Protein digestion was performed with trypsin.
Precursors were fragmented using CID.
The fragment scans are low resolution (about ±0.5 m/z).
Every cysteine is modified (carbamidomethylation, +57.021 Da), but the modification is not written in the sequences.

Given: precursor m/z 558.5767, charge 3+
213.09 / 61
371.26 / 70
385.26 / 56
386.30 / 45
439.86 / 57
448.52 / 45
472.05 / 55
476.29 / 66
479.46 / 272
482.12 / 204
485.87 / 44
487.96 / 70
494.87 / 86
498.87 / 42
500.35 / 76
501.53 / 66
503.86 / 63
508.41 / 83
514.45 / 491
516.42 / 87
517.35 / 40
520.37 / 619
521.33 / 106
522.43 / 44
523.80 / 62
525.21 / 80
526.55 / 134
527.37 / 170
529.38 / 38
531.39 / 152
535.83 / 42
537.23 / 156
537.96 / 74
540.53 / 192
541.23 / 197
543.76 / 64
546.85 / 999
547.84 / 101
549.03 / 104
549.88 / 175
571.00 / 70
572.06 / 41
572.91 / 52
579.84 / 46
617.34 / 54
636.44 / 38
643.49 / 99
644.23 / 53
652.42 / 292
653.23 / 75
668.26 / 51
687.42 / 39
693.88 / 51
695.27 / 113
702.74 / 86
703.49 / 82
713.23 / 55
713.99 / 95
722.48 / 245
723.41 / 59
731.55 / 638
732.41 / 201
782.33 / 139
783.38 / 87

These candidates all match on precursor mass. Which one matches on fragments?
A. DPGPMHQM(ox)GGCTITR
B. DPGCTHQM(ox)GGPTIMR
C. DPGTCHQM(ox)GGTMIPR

Best fit: C

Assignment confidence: 99%
Explained peaks:
y(3) +IPR 385.26
y(4) +M 516.42
y(5) +T 617.34
y(8)++ +M(ox)GG 439.86
y(9)++ +Q 503.86
y(11)++ +CH 652.42
b(2) +DP 213.09
b(4) +GT 371.26
b(5) +C 531.39
b(6) +H 668.26
b(10)++ 529.38
b(11)++ +T 579.84
y(14)+++ or b(10)-H2O++ 520.37
y(7) or y(13)++ 731.55
y(4) isotope 517.35